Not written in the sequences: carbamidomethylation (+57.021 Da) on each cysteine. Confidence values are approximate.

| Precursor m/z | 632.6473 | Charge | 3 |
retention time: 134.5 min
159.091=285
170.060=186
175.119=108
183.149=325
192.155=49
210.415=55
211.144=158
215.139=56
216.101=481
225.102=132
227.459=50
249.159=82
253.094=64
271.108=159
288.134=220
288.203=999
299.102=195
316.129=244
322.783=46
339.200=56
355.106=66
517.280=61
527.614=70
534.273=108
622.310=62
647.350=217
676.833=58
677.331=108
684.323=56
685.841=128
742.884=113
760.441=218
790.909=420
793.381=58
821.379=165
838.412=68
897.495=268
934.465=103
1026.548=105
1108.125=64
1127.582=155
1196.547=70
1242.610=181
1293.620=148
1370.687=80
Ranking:
- WEPLQDTEHLIMDLR [near certain, 99%]
PTMs: none
Calculated mass: 1894.9247 Da
Precursor error: -2.5 ppm
Explained intensity: 63%
Bond coverage: 11 of 14
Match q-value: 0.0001
Organism: Homo sapiens
Precursor neutral mass: 1894.920 Da
Termini: one end was not made by the enzyme
Fragment assignments:
159.09  immonium W
175.12  y1
183.15  internal PL-CO
211.14  internal PL
288.13  a2
288.20  y2
316.13  b2
339.20  internal PLQ
534.27  y4
647.35  y5
676.83  y11-H2O(2+)
677.33  y11-NH3(2+)
684.32  internal PLQDTE
685.84  y11(2+)
760.44  y6
790.91  y13(2+)
897.50  y7
1026.55  y8
1127.58  y9
1242.61  y10
1370.69  y11

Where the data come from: The specimen is from Homo sapiens. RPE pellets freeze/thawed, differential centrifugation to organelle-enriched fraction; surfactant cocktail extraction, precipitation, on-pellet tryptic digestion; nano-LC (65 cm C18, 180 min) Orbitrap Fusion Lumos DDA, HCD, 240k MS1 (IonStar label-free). Conditions of this sample: material: retinal pigment epithelium, organelle-enriched fraction; clinical group: early AMD (Minnesota Grading System stage 2). Proteins were digested with trypsin. MS used: Orbitrap Fusion Lumos.